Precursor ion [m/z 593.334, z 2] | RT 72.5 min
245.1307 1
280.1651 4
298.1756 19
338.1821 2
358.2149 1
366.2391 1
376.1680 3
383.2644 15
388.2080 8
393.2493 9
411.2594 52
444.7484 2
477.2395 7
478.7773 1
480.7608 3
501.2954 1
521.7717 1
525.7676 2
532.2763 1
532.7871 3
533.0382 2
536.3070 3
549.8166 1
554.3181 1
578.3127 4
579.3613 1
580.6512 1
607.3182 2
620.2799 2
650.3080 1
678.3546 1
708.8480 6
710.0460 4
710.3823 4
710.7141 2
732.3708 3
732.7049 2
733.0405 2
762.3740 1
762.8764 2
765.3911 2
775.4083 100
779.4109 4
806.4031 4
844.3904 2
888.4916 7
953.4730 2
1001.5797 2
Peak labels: y_5 = 607.3182, y_6 = 678.3546, y_7 = 775.4083, y_7²⁺ = 388.2080, y_8 = 888.4916, y_8²⁺ = 444.7484, y_9 = 1001.5797, y_9²⁺ = 501.2954, y_10²⁺ = 549.8166, b_3 = 298.1756, b_4 = 411.2594, b_3-H2O = 280.1651, b_4-H2O = 393.2493, a_4 = 383.2644
Candidate peptides:
  SPLLPAGEVFR (0.99)
PTMs: none | Chemical formula: C55H88N14O15 | Theoretical neutral mass: 1184.6554 Da | Matched intensity: 73% | Backbone bonds with an ion: 6 of 10 | Measured neutral mass: 1184.653 Da | Stretches of unproven order: G7-R11

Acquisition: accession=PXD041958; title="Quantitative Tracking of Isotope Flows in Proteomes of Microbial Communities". Recorded for this sample: organism: acid mine drainage microbial community; material: biofilm; time: time point 0; setting: laboratory bioreactor, 40 °C, aerobic. Proteins were digested with trypsin. Spectra from LTQ Orbitrap Velos, fragmentation method CID.